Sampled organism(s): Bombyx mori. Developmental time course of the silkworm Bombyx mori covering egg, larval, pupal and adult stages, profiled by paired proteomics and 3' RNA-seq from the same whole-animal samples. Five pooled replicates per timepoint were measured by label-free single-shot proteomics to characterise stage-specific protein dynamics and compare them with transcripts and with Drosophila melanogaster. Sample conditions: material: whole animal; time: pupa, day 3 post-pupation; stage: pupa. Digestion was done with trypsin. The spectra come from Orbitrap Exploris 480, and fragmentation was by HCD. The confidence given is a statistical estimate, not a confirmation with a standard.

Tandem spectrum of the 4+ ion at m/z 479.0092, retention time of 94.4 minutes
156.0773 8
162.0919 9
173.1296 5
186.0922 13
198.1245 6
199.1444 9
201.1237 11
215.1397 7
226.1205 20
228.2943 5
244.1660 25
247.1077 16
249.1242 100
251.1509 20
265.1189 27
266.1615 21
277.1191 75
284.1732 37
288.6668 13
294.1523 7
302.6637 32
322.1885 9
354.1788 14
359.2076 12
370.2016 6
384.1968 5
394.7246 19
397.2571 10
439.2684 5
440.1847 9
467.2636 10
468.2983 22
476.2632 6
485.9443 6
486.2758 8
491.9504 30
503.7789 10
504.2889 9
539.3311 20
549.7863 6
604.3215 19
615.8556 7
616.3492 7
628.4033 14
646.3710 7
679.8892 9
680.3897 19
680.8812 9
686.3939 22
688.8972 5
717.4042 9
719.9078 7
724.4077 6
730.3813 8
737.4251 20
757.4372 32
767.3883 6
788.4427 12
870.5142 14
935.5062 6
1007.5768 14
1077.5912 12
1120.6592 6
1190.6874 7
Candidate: FEYPQQLHLAFAALHK
How sure: 99%
Next best: nothing close
Mods: none
Calculated mass: 1911.9996 Da
Error: +4.2 ppm
Cleavages seen: 12 of 15
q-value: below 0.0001
From protein: E1 ubiquitin-activating enzyme (A0A8R2AJ07)
Residues whose order the peaks leave open: F1-E2, H15-K16
Fragment assignments:
249.1242,a2
277.1191,b2
284.1732,y2
757.4372,y7
491.9504,y13^3+
686.3939,y6
468.2983,y4
266.1615,y2-H2O
539.3311,y5
226.1205,internal-PQ
737.4251,y13^2+
251.1509,internal-LH
680.3897,y12-NH3^2+
604.3215,internal-PQQLH
870.5142,y8
1007.5768,y9
354.1788,internal-PQQ
467.2636,internal-PQQL
397.2571,y3
717.4042,internal-PQQLHL
440.1847,b3
322.1885,internal-HLA
504.2889,y9^2+
616.3492,y11-NH3^2+
1120.6592,y10
198.1245,internal-PQ-CO
688.8972,y12^2+